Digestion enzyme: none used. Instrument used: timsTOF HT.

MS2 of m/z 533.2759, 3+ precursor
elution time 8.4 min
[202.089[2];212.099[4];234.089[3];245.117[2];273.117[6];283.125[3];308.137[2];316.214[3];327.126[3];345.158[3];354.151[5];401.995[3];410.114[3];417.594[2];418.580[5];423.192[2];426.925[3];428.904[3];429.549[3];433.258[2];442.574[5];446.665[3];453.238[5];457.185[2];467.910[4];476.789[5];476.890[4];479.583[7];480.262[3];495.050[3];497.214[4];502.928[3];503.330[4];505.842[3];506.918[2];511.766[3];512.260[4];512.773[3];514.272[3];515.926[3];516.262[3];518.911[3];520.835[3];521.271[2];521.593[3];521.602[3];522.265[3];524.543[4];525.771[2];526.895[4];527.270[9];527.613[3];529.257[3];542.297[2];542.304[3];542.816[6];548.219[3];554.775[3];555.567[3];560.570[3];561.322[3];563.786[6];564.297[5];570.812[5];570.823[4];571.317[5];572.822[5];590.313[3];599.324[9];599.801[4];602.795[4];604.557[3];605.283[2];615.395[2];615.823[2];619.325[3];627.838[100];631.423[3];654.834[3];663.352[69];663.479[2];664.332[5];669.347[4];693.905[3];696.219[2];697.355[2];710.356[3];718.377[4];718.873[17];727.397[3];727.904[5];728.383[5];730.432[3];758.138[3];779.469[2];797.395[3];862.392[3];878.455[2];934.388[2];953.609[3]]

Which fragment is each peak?
m/z 503.33: y4
m/z 631.42: y5 +K
m/z 316.21: y5++
m/z 433.26: y7++ +SF
m/z 476.79: y8++ +S
m/z 542.30: y9++ +M
m/z 570.81: y10++ +G
m/z 599.32: y11++ +G
m/z 627.84: y12++ +G
m/z 663.35: y13++ +A
m/z 442.57: y13+++
m/z 727.40: y14++ +Q
m/z 514.27: y15+++ +S
m/z 273.12: b3 +GSQ
m/z 590.31: y11-H2O++
m/z 619.33: y12-NH3++
m/z 654.83: y13-NH3++
m/z 718.38: y14-H2O++
m/z 718.87: y14-NH3++
m/z 327.13: b4-NH3
m/z 497.21: b7-H2O
m/z 527.27: p-H2O+++
m/z 571.32: y10++ isotope

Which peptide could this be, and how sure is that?
GSQAGGGMSSFKTRVK
ID confidence: 99%